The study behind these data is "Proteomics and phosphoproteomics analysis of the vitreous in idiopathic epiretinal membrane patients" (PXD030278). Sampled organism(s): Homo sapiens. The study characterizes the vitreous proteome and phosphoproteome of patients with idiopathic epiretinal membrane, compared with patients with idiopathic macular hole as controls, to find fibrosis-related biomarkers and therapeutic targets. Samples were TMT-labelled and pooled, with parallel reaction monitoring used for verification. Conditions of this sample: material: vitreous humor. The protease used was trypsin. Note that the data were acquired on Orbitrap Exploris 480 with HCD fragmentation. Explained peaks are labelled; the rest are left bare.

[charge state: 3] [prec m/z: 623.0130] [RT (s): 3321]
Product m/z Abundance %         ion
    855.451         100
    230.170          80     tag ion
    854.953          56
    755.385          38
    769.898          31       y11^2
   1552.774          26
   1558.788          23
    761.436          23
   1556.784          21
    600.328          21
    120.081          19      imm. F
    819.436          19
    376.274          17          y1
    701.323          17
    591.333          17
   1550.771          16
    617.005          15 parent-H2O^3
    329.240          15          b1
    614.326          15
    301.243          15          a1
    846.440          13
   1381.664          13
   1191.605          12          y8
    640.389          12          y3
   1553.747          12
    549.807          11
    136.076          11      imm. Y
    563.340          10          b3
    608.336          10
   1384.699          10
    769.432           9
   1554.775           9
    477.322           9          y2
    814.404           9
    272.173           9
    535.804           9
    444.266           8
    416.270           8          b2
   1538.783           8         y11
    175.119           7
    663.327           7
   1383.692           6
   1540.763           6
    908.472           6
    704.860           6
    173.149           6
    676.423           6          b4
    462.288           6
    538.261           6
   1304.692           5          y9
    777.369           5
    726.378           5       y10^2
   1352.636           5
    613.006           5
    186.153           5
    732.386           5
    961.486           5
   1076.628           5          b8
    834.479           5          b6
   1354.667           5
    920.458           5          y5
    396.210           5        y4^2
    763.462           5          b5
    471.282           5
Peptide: (tmt)-VSFLSALEEYTK(tmt) with a sodium ion in place of a proton (+21.982 Da); the site is not settled (very likely, 90%)
Protein match: Apolipoprotein A-I (APOA1, P02647) | Organism: Homo sapiens | Observed mass: 1866.017 Da